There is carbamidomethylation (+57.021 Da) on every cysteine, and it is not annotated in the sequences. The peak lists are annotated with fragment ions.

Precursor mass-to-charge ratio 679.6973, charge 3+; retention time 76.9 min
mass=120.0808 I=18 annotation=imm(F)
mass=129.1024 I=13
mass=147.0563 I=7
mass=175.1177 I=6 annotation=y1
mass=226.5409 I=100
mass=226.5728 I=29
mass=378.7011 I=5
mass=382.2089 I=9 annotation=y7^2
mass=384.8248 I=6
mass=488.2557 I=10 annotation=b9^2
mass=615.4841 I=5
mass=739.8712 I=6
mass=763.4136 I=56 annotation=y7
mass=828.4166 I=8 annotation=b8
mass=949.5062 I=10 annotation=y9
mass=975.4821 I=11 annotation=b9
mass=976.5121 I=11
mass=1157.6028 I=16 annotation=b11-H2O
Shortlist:
#1 SDATRPVTFISVPSFVSAR	0.90
Formula: C91H145N25O28; Monoisotopic mass: 2036.0691 Da; Precursor mass error: +0.5 ppm; Share of listed intensity explained: 44%; Order taken from the database: S1-T8, S11-V12, P13-A18

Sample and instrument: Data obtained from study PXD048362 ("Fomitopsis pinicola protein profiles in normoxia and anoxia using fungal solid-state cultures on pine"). Source species: Fomitopsis pinicola. Digestion protease: trypsin. These spectra were measured on Orbitrap Exploris 480.